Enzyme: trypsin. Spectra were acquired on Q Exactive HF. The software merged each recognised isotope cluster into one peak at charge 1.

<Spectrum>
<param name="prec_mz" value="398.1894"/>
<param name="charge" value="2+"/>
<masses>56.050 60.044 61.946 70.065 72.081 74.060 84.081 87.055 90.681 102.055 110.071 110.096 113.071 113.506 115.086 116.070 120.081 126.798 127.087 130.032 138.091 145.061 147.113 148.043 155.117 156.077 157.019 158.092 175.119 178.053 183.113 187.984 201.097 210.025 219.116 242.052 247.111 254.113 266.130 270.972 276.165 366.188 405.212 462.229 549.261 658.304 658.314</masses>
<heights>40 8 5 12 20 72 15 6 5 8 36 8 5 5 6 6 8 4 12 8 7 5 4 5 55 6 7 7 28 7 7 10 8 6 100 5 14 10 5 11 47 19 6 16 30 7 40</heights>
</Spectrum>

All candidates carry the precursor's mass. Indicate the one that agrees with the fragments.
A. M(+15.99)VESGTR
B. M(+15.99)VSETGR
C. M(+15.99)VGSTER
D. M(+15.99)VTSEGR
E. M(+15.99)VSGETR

Result: E, M(+15.99)VSGETR. Ion types: b and y; matched: 4 for A, 4 for B, 4 for C, 3 for D and 6 for E.

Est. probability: 90%
Peak labels: 60.04: S immonium | 72.08: V immonium | 74.06: T immonium | 102.06: E immonium | 158.09: y1-NH3 | 175.12: y1 | 183.11: b2-CH4SO | 219.12: a2 | 247.11: b2 | 266.13: y5-H2O++ | 276.17: y2 | 366.19: precursor-CH4SO++ | 405.21: y3 | 462.23: y4 | 549.26: y5